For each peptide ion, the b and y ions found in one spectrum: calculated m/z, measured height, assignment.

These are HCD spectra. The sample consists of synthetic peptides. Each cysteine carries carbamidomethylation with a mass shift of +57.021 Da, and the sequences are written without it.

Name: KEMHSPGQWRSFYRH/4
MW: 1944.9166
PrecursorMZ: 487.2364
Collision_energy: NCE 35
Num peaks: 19
156.077 93 y1
258.145 3 b2
263.626 19 b4++
307.142 11 b5++
312.178 2 y2
389.185 10 b3
445.223 30 y10+++
474.234 10 y11+++
475.241 3 y3
519.920 7 y12+++
526.244 22 b4
590.294 22 y8++
618.805 47 y9++
619.298 29 b10++
622.310 4 y4
667.331 100 y10++
709.342 7 y5
710.847 29 y11++
779.377 4 y12++

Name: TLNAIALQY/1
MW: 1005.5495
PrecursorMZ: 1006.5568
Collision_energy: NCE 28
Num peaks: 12
215.139 7 b2
310.140 21 y2
329.182 27 b3
400.219 100 b4
423.224 9 y3
494.261 6 y4
513.303 31 b5
584.340 59 b6
607.345 7 y5
697.424 22 b7
792.425 2 y7
825.483 13 b8

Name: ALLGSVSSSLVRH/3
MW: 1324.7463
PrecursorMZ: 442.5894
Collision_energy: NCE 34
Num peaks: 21
156.077 23 y1
185.128 49 b2
262.669 1 y4++
298.213 2 b3
306.185 3 y5++
312.178 15 y2
349.701 5 y6++
355.234 1 b4
393.217 15 y7++
411.246 20 y3
442.751 6 y8++
486.267 5 y9++
514.778 13 y10++
524.330 15 y4
571.320 6 y11++
611.362 29 y5
698.394 44 y6
785.426 100 y7
884.495 10 y8
971.527 6 y9
1028.548 12 y10

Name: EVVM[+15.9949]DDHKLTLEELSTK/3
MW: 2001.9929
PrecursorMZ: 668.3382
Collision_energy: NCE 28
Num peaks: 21
147.113 11 y1
229.118 25 b2
248.160 11 y2
289.163 3 y5++
328.187 4 b3
335.193 10 y3
448.277 8 y4
542.261 3 b9++
577.319 10 y5
581.340 8 y10++
649.869 21 y11++
706.362 21 y6
707.383 15 y12++
764.896 26 y13++
819.446 23 y7
838.414 55 y14++
887.948 100 y15++
920.494 29 y8
928.951 4 b16++
937.482 4 y16++
1033.578 16 y9

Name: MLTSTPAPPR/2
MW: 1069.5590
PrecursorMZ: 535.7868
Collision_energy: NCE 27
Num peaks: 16
175.119 2 y1
245.132 26 b2
269.161 7 y5++
272.172 1 y2
319.685 3 y6++
346.180 15 b3
369.224 9 y3
413.725 1 y8++
433.212 1 b4
440.262 4 y4
534.259 3 b5
537.314 100 y5
638.362 12 y6
725.394 24 y7
826.442 62 y8
939.526 5 y9

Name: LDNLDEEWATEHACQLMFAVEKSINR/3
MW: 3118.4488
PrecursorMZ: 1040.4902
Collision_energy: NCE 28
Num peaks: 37
175.119 12 y1
229.118 24 b2
289.162 7 y2
343.161 100 b3
402.246 6 y3
423.246 7 y7++
456.245 22 b4
458.764 10 y8++
489.278 26 y4
532.298 20 y9++
571.272 26 b5
597.819 13 y10++
617.373 33 y5
654.361 7 y11++
700.315 11 b6
746.416 36 y6
798.405 13 y13++
829.357 20 b7
833.924 11 y14++
845.484 32 y7
902.453 31 y15++
906.878 17 b15++
916.521 39 y8
963.420 13 b16++
966.975 19 y16++
1015.437 15 b8
1017.498 42 y17++
1053.017 61 y18++
1063.589 43 y9
1086.474 7 b9
1146.057 44 y19++
1194.630 26 y10
1210.578 21 y20++
1275.099 21 y21++
1307.714 9 y11
1332.613 34 y22++
1389.155 9 y23++

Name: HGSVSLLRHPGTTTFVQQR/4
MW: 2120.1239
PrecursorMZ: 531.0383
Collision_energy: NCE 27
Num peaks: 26
175.119 5 y1
265.656 2 y4++
303.178 3 y2
381.212 5 b11+++
414.895 2 b12+++
431.236 15 y3
440.238 2 y7++
448.577 4 b13+++
476.588 5 y12+++
482.260 6 b14+++
494.278 14 b9++
519.272 3 y9++
530.305 54 y4
531.283 100 b15+++
564.306 2 b16+++
567.799 5 y10++
581.304 2 b6
621.839 4 b12++
662.029 2 y18+++
672.363 2 b13++
677.373 14 y5
714.379 6 y12++
722.886 6 b14++
778.421 9 y6
796.421 5 b15++
879.468 4 y7

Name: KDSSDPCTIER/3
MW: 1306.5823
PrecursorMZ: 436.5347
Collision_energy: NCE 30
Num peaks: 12
175.119 54 y1
244.129 7 b2
304.162 27 y2
315.640 4 b6++
388.192 28 y6++
417.246 26 y3
418.193 8 b4
518.293 93 y4
533.220 100 b5
678.324 31 y5
775.377 5 y6
790.304 6 b7

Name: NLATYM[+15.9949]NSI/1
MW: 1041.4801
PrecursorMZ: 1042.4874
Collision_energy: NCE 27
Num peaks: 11
228.134 44 b2
299.171 31 b3
400.219 30 b4
480.212 100 y4
563.282 18 b5
643.276 59 y5
710.318 40 b6
744.323 36 y6
815.360 23 y7
824.361 17 b7
911.393 23 b8

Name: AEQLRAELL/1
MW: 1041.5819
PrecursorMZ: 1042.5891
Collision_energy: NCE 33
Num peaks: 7
201.087 21 b2
329.146 62 b3
442.230 19 b4
598.331 55 b5
798.410 100 b7
842.509 67 y7
911.495 35 b8